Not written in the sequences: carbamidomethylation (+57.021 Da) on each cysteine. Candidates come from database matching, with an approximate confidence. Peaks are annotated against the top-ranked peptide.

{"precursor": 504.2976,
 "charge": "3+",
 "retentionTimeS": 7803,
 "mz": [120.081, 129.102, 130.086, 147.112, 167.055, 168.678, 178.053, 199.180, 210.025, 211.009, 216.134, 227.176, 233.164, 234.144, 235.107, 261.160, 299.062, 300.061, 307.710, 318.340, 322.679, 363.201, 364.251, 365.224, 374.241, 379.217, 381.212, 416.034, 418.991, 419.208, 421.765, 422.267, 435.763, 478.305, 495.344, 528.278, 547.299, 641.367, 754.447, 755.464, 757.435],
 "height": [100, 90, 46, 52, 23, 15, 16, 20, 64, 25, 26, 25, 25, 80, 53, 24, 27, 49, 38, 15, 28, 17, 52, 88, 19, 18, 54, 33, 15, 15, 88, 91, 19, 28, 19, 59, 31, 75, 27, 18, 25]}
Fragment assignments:
ion	m/z
imm. F	120.081
y1-H2O	129.102
y1-NH3	130.086
y1	147.112
internal LI-CO	199.180
y2-H2O	216.134
internal LI	227.176
internal LF-CO	233.164
y2	234.144
a2	235.107
internal LF	261.160
b5++	322.679
y3-H2O	363.201
internal ILF	374.241
b6++	379.217
y3	381.212
b3	419.208
b7++	435.763
y4	528.278
b4	547.299
y5	641.367
y6	754.447
b6	757.435
Proposed peptide: DFRKPLILFFSK, probability 0.99
Elemental formula: C75H115N17O16 | Matched intensity: 57% | Cleavages seen: 9 of 11 | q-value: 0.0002

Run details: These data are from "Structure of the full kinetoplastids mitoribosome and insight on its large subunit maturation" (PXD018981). Species listed for the study: Leishmania tarentolae and Trypanosoma cruzi cruzi. The protease here was trypsin. The data come from Q Exactive.